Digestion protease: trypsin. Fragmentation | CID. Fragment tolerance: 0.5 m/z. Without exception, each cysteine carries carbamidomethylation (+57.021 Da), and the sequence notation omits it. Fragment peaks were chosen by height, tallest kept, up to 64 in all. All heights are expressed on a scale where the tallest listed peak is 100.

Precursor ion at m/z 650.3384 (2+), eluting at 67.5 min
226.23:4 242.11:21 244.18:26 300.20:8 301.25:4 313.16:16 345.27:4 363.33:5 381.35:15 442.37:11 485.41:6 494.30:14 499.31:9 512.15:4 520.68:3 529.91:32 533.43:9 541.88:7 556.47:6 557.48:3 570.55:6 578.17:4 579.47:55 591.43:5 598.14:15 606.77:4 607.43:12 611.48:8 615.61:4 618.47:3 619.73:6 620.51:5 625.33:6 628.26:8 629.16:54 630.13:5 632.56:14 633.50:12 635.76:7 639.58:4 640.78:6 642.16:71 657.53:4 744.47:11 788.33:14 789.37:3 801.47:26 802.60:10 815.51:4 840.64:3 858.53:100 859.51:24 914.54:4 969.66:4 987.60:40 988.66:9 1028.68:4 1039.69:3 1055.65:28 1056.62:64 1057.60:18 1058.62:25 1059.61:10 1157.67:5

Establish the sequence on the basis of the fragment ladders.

Precursor (2+) at m/z 650.3384: neutral mass 1298.662 Da.

Here is the y series, read from the C-terminus and starting from water plus a proton (19.018):
y2 244.18: +225.16 = possibly K/Q + P (order not shown)
y3 381.35: +137.17 = H
y5 657.53: +276.18 = possibly E + F, or E + M(+15.99), or L/I + Y (order not shown)
y6 744.47: +86.94 = S
y7 801.47: +57.00 = G
y8 858.53: +57.06 = G
y9 987.60: +129.07 = E
y10 1058.62: +71.02 = A
y11 1157.67: +99.05 = V
Last y -> MH+ (whole peptide): 142.00 = maybe A + A

b series, read from the N-terminus, beginning at a proton (1.007):
b2 242.11: +241.10 = possibly K/Q + L/I (order not shown)
b3 313.16: +71.05 = A
b4 442.37: +129.21 = E
b5 499.31: +56.94 = G
b6 556.47: +57.16 = G
b? 1056.62: +500.15 = a gap that this step does not resolve
The whole peptide (MH+ - H2O) lies 225.04 above the last b ion, matching possibly K/Q + P (order not shown)

From these steps alone: <142.00>VAEGGS<276.18>H<225.16>.

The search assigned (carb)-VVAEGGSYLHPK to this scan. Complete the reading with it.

Gap 142.00 -> (carb)-V (142.074)
Gap 276.18 -> YL (276.147)
Gap 225.16 -> PK (225.148)
The peptide's calculated mass is 1298.662 Da.

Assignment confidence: 0.90
Fragment ions: 244.18 is y2, 381.35 is y3, 657.53 is y5, 744.47 is y6, 801.47 is y7, 858.53 is y8, 987.60 is y9, 1058.62 is y10, 529.91 is y10^2, 1157.67 is y11, 579.47 is y11^2, 242.11 is b2, 313.16 is b3, 442.37 is b4, 499.31 is b5, 556.47 is b6, 1056.62 is b10, 226.23 is y2-18, 363.33 is y3-18, 840.64 is y8-18, 969.66 is y9-18, 625.33 is b7-18, 788.33 is b8-18, 1028.68 is a10, 494.30 is y4 or y9^2, 789.37 is b8-18+i, 802.60 is y7+i, 859.51 is y8+i, 988.66 is y9+i, 1057.60 is b10+i, 1059.61 is y10+i